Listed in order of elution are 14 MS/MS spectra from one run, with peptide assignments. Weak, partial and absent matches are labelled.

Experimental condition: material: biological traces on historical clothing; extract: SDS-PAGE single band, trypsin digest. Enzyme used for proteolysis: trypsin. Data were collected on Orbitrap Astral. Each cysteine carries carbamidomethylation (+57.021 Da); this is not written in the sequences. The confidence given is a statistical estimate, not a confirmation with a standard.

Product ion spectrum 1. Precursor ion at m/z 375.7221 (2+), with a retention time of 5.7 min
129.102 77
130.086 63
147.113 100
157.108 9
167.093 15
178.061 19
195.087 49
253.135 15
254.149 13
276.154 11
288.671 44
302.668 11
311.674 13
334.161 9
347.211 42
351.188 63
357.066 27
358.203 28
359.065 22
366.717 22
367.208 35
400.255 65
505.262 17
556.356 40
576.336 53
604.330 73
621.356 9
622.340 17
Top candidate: GHRPGVK (confidence 70%)
Neutral mass: 749.430 Da
Assigned peaks: 129.10 = y1-H2O | 130.09 = y1-NH3 | 147.11 = y1 | 167.09 = a2 | 195.09 = b2 | 253.14 = b5²⁺ | 254.15 = int. PGV | 302.67 = b6²⁺ | 334.16 = b3-NH3 | 347.21 = y6²⁺ | 351.19 = b3 | 366.72 = prec-H2O²⁺ | 367.21 = prec-NH3²⁺ | 400.26 = y4 | 505.26 = b5 | 556.36 = y5 | 576.34 = a6 | 604.33 = b6

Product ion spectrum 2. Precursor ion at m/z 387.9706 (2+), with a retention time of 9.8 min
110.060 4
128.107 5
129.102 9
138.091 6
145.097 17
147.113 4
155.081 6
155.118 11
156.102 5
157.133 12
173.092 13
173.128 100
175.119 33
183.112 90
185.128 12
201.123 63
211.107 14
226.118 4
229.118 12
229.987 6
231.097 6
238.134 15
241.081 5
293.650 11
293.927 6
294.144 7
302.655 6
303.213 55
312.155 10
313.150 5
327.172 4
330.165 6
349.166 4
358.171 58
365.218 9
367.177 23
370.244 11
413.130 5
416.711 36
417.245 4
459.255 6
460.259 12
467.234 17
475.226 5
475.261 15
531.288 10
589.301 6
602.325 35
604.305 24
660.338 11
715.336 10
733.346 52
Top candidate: no confident match
Neutral mass: 773.927 Da

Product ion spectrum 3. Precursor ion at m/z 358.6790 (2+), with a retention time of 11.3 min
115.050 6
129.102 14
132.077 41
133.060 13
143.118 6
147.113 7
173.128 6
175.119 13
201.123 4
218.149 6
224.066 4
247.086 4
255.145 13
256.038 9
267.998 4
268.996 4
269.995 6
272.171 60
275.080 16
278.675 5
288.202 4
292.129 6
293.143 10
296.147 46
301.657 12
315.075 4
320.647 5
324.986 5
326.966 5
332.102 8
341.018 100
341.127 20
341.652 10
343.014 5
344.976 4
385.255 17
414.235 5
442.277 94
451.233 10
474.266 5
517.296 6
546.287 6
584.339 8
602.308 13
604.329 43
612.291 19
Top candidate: GGGCIPR (confidence 35%)
Neutral mass: 715.343 Da
Assigned peaks: 115.05 = b2 | 175.12 = y1 | 255.15 = y2-NH3 | 272.17 = y2 | 275.08 = int. GGC | 293.14 = y5-NH3²⁺ | 301.66 = y5²⁺ | 332.10 = b4 | 385.26 = y3 | 602.31 = y5

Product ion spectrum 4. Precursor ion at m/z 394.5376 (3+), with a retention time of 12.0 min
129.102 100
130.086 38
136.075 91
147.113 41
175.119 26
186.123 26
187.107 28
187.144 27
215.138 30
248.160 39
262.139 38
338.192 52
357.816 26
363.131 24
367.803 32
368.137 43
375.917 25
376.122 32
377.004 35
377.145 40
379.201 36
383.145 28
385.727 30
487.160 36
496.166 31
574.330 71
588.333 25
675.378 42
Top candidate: no confident match
Neutral mass: 1180.591 Da

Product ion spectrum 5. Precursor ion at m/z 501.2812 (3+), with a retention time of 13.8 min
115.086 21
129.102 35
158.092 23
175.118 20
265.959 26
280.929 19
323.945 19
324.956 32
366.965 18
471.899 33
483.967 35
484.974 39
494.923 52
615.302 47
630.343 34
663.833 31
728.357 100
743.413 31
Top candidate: no reliable match
Neutral mass: 1500.822 Da

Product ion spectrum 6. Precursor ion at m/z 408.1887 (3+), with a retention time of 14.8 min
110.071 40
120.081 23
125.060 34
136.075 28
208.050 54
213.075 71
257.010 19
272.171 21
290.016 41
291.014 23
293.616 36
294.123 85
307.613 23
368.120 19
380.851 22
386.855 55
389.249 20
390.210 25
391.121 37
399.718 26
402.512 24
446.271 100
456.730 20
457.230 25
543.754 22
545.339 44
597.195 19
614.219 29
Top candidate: M(ox)YDDHVGTLR (confidence 80%)
Neutral mass: 1221.544 Da
Assigned peaks: 110.07 = immonium H | 136.08 = immonium Y | 368.12 = int. DDH | 386.86 = prec-CH4SO³⁺ | 389.25 = y3 | 390.21 = y7-H2O²⁺ | 402.51 = prec-NH3³⁺ | 446.27 = y4 | 456.73 = y8²⁺ | 545.34 = y5 | 614.22 = b5-CH4SO

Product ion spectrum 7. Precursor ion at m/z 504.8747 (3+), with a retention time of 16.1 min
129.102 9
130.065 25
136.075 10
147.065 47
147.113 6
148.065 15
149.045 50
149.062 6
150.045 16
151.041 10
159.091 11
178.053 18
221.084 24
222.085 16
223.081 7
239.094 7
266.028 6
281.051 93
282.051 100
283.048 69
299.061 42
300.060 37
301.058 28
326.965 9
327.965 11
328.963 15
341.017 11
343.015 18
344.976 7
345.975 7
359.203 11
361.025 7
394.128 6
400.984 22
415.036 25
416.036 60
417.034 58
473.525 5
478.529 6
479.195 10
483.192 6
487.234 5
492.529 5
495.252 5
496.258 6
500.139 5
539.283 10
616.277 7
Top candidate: not identified
Neutral mass: 1511.602 Da

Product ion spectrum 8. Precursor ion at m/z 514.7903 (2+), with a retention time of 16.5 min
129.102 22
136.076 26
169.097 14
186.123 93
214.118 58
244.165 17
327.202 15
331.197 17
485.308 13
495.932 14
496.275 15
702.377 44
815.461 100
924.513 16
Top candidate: NVINASVSPK (confidence 90%)
Neutral mass: 1027.566 Da
Assigned peaks: 129.10 = y1-H2O | 186.12 = a2 | 214.12 = b2 | 244.17 = y2 | 327.20 = b3 | 331.20 = y3 | 702.38 = y7 | 815.46 = y8

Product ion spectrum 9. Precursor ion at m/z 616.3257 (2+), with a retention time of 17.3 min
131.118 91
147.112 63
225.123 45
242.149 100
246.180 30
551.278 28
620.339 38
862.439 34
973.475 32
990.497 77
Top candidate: LQQNQSWTVK (confidence 95%)
Neutral mass: 1230.637 Da
Assigned peaks: 147.11 = y1 | 225.12 = b2-NH3 | 242.15 = b2 | 246.18 = y2 | 620.34 = y5 | 862.44 = y7 | 973.48 = y8-NH3 | 990.50 = y8

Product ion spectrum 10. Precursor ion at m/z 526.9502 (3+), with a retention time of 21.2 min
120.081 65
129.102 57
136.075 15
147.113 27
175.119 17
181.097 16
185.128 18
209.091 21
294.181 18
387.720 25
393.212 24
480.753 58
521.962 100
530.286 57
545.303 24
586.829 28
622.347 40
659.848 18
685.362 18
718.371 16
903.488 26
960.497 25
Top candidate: TYAALVIEEGNASLK (confidence 90%)
Neutral mass: 1577.829 Da
Assigned peaks: 129.10 = y1-H2O | 136.08 = immonium Y | 147.11 = y1 | 480.75 = y9²⁺ | 530.29 = y10²⁺ | 586.83 = y11²⁺ | 622.35 = y12²⁺ | 718.37 = y7 | 960.50 = y9

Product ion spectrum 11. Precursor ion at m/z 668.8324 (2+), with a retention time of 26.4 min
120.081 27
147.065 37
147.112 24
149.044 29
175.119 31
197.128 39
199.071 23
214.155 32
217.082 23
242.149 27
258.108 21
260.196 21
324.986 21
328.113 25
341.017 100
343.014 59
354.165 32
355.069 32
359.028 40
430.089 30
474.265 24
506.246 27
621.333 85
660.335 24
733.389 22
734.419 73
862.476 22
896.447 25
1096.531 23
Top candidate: unknown
Neutral mass: 1335.650 Da

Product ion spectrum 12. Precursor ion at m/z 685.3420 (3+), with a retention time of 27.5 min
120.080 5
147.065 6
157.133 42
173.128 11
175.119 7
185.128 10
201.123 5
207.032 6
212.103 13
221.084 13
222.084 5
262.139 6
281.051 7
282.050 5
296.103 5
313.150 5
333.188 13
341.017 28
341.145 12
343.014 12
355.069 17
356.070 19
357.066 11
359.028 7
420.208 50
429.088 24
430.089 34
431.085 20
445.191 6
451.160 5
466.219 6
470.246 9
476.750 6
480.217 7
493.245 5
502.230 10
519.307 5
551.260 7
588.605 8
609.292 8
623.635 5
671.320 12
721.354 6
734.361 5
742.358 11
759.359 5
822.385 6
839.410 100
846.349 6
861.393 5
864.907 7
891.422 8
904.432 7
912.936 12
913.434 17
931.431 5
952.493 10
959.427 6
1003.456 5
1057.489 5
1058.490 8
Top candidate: unassigned
Neutral mass: 2053.004 Da

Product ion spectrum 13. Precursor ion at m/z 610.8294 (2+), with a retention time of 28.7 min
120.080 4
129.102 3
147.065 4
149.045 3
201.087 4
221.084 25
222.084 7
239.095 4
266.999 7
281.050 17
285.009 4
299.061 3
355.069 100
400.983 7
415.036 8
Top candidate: unidentified
Neutral mass: 1219.644 Da

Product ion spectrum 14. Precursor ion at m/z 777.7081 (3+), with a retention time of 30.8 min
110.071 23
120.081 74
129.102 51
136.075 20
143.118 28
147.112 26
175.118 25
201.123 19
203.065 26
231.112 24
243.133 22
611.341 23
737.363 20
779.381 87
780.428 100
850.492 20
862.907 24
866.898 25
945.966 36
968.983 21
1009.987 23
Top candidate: no confident match
Neutral mass: 2330.102 Da